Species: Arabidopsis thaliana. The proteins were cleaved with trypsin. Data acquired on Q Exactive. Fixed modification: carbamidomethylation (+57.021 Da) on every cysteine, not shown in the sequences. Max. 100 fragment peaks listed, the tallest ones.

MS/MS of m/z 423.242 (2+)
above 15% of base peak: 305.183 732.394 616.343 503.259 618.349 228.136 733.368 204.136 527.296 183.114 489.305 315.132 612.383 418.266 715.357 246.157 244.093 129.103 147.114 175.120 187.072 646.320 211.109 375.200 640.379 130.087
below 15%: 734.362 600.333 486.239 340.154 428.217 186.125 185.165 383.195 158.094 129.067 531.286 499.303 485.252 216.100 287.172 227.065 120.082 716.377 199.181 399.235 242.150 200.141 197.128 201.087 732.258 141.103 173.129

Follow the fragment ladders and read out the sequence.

Precursor m/z = 423.242, charge = 2+, neutral mass = 844.469 Da.

The y series is read from the C-terminus and starts from water plus a proton (19.018):
y1 147.114: +128.096 = K
y2 204.136: +57.022 = G
y3 305.183: +101.047 = T
y4 418.266: +113.083 = L/I
y5 489.305: +71.039 = A
y6 618.349: +129.044 = E
y7 732.394: +114.045 = N
The whole peptide (MH+) lies 113.08 above the last y ion, matching L/I

b ions, from the N-terminus, starting at a proton (1.007):
b2 228.136: +227.129 = a gap, perhaps A + R, or L/I + N, or Q + V
b4 428.217: +200.081 = a gap, perhaps A + E

The peptide comes out as INEAITGK, calculated mass 844.465 Da. Telling L from I takes more than these masses.

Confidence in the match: very strong, 99%
Fragment annotation: 129.10 [y1-H2O], 130.09 [y1-NH3], 147.11 [y1], 186.13 [y2-H2O], 200.14 [a2], 201.09 [internal-EA], 204.14 [y2], 211.11 [b2-NH3], 216.10 [internal-NE-CO], 228.14 [b2], 244.09 [internal-NE], 287.17 [y3-H2O], 305.18 [y3], 315.13 [internal-NEA], 340.15 [b3-NH3], 418.27 [y4], 428.22 [b4], 489.31 [y5], 600.33 [y6-H2O], 618.35 [y6], 732.39 [y7]